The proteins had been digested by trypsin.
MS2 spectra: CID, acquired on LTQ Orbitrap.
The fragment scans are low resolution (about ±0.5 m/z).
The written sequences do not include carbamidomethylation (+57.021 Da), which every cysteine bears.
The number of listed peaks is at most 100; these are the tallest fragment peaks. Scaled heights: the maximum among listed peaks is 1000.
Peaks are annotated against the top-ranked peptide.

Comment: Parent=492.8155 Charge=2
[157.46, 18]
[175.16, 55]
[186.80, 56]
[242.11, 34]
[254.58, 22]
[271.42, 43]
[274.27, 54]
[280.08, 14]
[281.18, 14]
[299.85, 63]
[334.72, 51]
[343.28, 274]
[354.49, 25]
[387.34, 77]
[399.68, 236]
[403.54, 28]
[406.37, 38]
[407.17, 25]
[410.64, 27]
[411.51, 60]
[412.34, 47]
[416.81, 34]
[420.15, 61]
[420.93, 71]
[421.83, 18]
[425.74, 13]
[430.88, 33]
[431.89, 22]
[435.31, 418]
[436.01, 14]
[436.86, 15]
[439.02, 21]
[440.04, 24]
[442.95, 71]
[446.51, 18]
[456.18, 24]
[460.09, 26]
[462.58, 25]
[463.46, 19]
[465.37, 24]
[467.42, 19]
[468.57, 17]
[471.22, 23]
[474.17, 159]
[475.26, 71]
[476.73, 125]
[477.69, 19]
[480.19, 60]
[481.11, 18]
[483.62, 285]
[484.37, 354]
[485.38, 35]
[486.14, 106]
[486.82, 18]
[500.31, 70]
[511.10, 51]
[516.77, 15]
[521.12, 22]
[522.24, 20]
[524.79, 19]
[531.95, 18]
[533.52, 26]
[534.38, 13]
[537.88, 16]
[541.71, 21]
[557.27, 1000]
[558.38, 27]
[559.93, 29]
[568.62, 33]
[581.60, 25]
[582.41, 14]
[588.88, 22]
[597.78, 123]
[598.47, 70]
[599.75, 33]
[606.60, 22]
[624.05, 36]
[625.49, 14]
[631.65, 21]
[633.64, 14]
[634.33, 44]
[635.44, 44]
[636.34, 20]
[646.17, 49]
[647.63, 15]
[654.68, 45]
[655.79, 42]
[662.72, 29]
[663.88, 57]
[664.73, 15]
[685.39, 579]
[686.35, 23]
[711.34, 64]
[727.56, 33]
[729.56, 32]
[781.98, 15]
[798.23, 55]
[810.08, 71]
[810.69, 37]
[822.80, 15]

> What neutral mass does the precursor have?
Using (m/z − 1.00728) × 2, the mass is 983.616 Da.

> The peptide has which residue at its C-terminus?
R = arginine.

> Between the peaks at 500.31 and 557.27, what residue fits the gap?
The separation is 56.96, consistent with glycine (G) at residue mass 57.02.

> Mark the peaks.
175.16 (y1); 343.28 (y6(2+)); 399.68 (y7(2+)); 435.31 (y8(2+)); 483.62 (precursor-H2O(2+)); 500.31 (y4); 557.27 (y5); 558.38 (y5 M+1); 685.39 (y6); 686.35 (y6 M+1); 711.34 (b7)

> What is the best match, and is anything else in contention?
DAIKGLLVR
Certainty: firm

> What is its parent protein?
Malonyl CoA-acyl carrier protein transacylase (C8U37_10976, A0A2T5IKG3), residues 237 to 245.